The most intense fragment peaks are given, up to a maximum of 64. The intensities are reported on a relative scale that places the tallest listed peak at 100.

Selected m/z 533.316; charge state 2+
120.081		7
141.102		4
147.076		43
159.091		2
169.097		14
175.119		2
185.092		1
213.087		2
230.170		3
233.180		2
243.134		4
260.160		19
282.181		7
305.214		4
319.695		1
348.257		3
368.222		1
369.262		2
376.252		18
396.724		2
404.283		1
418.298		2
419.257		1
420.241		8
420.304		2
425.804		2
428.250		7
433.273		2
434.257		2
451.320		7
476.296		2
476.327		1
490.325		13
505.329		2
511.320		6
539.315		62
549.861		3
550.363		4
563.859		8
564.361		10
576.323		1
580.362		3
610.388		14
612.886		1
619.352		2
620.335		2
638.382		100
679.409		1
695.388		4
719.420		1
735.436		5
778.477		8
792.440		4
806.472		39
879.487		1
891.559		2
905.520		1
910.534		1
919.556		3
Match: (+304.21)-AYVPALQ
How sure: very strong
Chemical formula: C44[13C]7H81N9[15N]2O13; Calculated monoisotopic mass: 1064.6191 Da; Share of listed intensity explained: 75%; Bonds covered: 6 of 6; Neutral mass: 1064.617 Da; Cleavage: one end was not made by the enzyme; Order not fixed by the main ion series: none
Annotated peaks:
b3: 638.38
b2: 539.32
y1: 147.08
b5: 806.47
y2: 260.16
b1: 376.25
internal PA: 169.10
a3: 610.39
a5: 778.48
y4: 428.25
internal PAL: 282.18
a2: 511.32
b4: 735.44
internal PA-CO: 141.10
tag ion: 305.21
y2-NH3: 243.13
b6: 919.56
a1: 348.26
a6: 891.56

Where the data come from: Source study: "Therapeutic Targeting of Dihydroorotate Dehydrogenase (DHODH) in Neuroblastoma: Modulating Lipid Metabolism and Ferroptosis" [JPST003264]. The specimen is from Homo sapiens. Cells lysed in SDC/SLS phase-transfer buffer, reduced, alkylated, Lys-C/trypsin digested, TMTpro 18-plex labelled, pooled, high-pH reversed-phase fractionated into 8 fractions; nano-LC C18 50 min gradient, Orbitrap Fusion Lumos DDA HCD MS2. Proteolysis: trypsin. Acquired on Orbitrap Fusion Lumos with HCD.